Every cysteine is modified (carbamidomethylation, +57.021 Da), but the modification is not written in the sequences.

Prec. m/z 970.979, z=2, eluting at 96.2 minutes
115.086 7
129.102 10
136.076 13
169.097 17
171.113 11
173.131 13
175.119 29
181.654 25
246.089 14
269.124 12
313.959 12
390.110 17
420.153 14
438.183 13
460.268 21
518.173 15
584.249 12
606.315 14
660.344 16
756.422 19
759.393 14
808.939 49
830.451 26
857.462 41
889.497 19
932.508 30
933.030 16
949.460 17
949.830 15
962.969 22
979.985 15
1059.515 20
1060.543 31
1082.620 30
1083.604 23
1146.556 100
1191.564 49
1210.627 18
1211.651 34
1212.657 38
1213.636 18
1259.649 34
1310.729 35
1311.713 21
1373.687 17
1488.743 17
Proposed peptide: GPNGQDLISNDAVAEWVR (fairly confident)
PTMs: none
Theoretical neutral mass: 1939.9388 Da
Matched intensity: 24%
Backbone bonds with an ion: 8 of 17
Protein: Conserved protein (Rv3510c, I6Y3Q7)
Protein positions: 60-77
Organism: Mycobacterium tuberculosis
Measured neutral mass: 1939.943 Da
Explained peaks: 175.119 = y1, 460.268 = y3, 660.344 = y5, 830.451 = y7, 1059.515 = y9, 1146.556 = y10, 1259.649 = y11, 269.124 = b3

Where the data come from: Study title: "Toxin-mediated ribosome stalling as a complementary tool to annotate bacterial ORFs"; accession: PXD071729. Sample from Mycobacterium tuberculosis H37Rv. Enzymatic digestion was performed using trypsin. Instrument: Orbitrap Eclipse.